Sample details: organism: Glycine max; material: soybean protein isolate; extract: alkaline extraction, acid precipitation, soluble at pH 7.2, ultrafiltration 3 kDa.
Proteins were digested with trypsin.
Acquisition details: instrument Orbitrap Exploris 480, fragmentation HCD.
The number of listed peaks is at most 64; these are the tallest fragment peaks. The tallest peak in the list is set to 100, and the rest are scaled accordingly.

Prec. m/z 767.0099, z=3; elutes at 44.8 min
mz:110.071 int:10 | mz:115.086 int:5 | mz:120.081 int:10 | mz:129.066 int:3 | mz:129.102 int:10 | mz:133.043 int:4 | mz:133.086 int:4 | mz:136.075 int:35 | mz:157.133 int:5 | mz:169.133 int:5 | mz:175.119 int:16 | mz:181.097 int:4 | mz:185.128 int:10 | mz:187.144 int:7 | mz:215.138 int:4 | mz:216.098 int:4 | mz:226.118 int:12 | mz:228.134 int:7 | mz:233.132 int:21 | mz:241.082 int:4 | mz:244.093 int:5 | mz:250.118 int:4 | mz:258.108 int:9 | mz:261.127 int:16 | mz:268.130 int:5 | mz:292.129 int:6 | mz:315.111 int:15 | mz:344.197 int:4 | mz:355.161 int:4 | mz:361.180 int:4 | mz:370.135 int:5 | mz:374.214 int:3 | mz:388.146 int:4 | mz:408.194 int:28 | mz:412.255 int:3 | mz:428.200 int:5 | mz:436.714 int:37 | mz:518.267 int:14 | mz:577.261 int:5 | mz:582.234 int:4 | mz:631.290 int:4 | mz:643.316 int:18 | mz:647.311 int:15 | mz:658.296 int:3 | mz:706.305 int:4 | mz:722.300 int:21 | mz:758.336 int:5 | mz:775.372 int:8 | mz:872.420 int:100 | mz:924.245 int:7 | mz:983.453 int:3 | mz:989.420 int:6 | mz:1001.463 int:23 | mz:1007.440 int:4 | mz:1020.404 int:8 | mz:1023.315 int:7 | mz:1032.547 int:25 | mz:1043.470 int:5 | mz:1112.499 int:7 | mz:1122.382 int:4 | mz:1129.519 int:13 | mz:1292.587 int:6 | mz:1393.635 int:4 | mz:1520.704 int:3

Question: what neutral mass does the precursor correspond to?
2298.008 Da [(m/z − 1.00728) × 3].

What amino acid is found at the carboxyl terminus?
R, that is, arginine.

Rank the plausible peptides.
  M[Oxidation]IFPGC[Carbamidomethyl]PSTYQEPQESQQR 0.99

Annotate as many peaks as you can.
F immonium = 120.081 | C(cam) immonium = 133.043 | Y immonium = 136.075 | y1 = 175.119 | int SQ = 216.098 | int PQ = 226.118 | a2 = 233.132 | int QE = 258.108 | b2 = 261.127 | int YQ = 292.129 | int PGC[Carbamidomethyl] = 315.111 | b3-64 = 344.197 | int QEP = 355.161 | b3 = 408.194 | y7-17^2 = 428.200 | y7^2 = 436.714 | y4 = 518.267 | int PSTYQ = 577.261 | y5 = 647.311 | int PSTYQE = 706.305 | b6 = 722.300 | y6-17 = 758.336 | y6 = 775.372 | y7 = 872.420 | y8-18 = 983.453 | b9-18 = 989.420 | y8 = 1001.463 | b9 = 1007.440 | y9-17 = 1112.499 | y9 = 1129.519 | y10 = 1292.587 | y11 = 1393.635

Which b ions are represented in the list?
b2, b3, b6 and b9.